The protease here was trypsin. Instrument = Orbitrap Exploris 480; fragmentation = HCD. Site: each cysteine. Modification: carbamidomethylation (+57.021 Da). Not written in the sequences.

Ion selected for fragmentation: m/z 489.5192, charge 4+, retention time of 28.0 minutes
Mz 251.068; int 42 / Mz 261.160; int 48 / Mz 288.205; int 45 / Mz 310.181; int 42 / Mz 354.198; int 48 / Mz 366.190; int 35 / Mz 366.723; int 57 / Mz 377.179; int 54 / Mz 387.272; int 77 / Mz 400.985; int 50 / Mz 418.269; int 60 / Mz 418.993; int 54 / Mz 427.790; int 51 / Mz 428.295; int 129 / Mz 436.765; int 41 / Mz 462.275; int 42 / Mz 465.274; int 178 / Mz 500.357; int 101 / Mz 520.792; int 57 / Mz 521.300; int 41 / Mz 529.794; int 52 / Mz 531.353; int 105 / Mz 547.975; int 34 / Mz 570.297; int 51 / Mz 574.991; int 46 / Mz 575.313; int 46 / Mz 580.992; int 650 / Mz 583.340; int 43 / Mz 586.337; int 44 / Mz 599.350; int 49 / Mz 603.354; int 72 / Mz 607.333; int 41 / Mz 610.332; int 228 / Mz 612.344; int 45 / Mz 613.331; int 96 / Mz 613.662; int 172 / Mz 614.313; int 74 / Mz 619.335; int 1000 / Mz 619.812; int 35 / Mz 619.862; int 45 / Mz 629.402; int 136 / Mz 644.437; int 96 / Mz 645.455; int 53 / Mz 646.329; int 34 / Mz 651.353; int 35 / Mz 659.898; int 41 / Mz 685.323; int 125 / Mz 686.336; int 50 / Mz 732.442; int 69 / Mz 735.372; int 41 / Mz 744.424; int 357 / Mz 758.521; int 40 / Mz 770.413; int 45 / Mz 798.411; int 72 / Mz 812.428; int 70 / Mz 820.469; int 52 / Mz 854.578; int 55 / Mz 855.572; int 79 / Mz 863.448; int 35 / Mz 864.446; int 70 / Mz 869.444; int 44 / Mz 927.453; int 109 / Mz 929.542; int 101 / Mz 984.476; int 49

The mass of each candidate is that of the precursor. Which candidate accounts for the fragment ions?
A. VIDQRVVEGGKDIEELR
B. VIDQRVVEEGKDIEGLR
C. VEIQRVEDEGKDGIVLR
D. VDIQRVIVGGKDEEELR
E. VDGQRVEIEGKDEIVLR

E fits best. Matched fragment ions of the b and y series: 3 for A, 3 for B, 4 for C, 4 for D and 12 for E.

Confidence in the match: confident, 99%
Peak annotations:
288.205 → y2
387.272 → y3
436.765 → y7(2+)
465.274 → y8(2+)
500.357 → y4
520.792 → y9-H2O(2+)
529.794 → y9(2+)
580.992 → y15(3+)
586.337 → y10(2+)
619.335 → y16(3+)
629.402 → y5
744.424 → y6
929.542 → y8
Apparently also in the isolation window: RPAVGEPLLLGITK/3 at m/z 488.64, with y4 418.269, y5 531.353, b6 610.332, y6 644.437, b8 820.469